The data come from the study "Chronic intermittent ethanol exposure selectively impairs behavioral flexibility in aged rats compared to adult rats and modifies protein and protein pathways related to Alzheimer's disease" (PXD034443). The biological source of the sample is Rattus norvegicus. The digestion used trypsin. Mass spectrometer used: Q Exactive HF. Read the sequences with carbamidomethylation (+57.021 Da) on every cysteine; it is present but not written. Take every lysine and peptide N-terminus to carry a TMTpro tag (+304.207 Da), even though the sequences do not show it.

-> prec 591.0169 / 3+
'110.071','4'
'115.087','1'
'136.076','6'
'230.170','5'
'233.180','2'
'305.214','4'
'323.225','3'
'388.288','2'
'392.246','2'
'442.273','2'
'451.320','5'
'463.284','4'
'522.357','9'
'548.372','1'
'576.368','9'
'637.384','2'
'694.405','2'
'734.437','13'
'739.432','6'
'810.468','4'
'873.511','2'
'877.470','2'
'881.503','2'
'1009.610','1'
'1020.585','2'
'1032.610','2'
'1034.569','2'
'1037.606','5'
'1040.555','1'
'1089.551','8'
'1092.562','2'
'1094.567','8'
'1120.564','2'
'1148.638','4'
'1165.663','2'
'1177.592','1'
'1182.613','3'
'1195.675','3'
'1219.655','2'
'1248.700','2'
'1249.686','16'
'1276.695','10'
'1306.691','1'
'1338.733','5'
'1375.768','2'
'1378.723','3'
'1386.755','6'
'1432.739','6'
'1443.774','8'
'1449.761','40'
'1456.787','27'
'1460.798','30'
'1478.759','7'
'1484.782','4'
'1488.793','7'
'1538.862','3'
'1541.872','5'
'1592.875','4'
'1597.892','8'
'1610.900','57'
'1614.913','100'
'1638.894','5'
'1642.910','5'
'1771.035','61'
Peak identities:
451.320	y(1)+ +K
522.357	y(2)+ +A
637.384	y(3)+ +D
734.437	y(4)+ +P
1032.610	y(7)+ +AAR
1195.675	y(8)+ +Y
392.246	b(1)+ +S
463.284	b(2)+ +A
576.368	b(3)+ +I
739.432	b(4)+ +Y
810.468	b(5)+ +A
881.503	b(6)+ +A
1037.606	b(7)+ +R
1249.686	b(9)+ +PD
873.511	y(5)-NH3+
1020.585	b(7)-NH3+
548.372	a(3)+
1009.610	a(7)+
1771.035	parent+
136.076	imm(Y)
305.214	intact tag
Peptide call: SAIYAARPDAK
Match probability: 0.99
Modifications: only the fixed ones
Elemental formula: C67[13C]14H133N17[15N]4O22
Theoretical neutral mass: 1770.0285 Da
Precursor mass error: +0.2 ppm
Share of listed intensity explained: 28%
Backbone bonds with an ion: 10 of 10
Cleavage: one end was not made by the enzyme
Order not shown by the fragments: none